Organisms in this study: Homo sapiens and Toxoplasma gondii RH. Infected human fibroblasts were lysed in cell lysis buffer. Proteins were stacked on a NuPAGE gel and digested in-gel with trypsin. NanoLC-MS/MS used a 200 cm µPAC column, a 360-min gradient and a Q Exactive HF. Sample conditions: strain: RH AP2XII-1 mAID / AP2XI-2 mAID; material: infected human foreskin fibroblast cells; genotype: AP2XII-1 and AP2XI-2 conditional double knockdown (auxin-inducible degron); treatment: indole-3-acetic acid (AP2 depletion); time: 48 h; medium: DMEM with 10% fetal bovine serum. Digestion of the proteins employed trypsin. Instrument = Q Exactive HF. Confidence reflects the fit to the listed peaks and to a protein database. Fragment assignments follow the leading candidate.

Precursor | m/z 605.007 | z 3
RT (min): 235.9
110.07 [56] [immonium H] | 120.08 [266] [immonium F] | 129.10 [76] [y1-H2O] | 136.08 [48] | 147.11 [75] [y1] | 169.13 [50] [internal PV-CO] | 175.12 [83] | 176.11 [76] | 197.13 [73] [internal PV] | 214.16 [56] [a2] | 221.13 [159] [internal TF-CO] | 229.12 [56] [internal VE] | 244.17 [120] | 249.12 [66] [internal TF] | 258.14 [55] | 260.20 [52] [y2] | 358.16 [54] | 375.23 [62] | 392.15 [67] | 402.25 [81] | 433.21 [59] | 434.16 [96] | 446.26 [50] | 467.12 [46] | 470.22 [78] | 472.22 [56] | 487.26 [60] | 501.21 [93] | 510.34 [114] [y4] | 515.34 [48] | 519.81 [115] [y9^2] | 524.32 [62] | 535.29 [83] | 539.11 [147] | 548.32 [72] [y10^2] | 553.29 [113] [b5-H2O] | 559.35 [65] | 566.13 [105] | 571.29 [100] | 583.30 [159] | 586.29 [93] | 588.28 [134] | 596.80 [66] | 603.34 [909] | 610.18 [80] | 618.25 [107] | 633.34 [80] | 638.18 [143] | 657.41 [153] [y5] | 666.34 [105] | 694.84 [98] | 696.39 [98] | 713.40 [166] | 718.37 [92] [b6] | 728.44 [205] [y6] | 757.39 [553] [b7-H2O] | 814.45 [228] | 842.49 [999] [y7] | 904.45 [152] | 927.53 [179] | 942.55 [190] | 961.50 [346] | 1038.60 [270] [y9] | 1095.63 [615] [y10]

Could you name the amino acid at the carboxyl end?
Lysine, K.

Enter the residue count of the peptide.
Residue count: 16.

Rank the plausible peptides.
QLVETFGPVNAFHLLK 0.99

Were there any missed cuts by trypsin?
None were missed.

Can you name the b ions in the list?
b6.

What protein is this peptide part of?
Splicing factor U2AF protein (TGVEG_308920, A0A125YHH9, Toxoplasma gondii), residues 387 to 402; it is shared, with other genes numbering 1.